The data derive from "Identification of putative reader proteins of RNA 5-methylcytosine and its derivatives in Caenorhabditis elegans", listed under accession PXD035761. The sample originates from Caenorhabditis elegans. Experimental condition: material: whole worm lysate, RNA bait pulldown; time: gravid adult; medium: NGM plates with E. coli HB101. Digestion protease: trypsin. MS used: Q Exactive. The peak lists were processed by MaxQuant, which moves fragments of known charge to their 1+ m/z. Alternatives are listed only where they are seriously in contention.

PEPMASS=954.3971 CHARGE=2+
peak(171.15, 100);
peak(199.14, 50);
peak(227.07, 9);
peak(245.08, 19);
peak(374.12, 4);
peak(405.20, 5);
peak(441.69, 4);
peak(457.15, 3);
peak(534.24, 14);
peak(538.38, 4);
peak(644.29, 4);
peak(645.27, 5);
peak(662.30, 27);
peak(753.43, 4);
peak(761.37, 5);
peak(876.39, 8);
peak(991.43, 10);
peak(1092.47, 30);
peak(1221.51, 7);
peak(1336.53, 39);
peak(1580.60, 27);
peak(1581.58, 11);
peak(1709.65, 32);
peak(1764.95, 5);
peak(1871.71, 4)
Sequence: VVEDEDETDDVQEEEK [confident]
Chemical formula: C76H118N18O39; Calculated mass: 1906.7804 Da; Error: -0.4 ppm; Explained intensity: 92%; Protein: Germ layers disorganized gldi-3 (gldi-3, P46012); Location: 788-803; Taxon: Caenorhabditis elegans; Stretches of unproven order: D4-E5, E14-K16
Interpreted peaks: 171.15 (a2) | 199.14 (b2) | 227.07 (internal ED-H2O) | 245.08 (internal ED) | 374.12 (internal EDE) | 405.20 (y3) | 534.24 (y4) | 644.29 (y5-H2O) | 645.27 (y5-NH3) | 662.30 (y5) | 761.37 (y6) | 876.39 (y7) | 991.43 (y8) | 1092.47 (y9) | 1221.51 (y10) | 1336.53 (y11) | 1580.60 (y13) | 1709.65 (y14)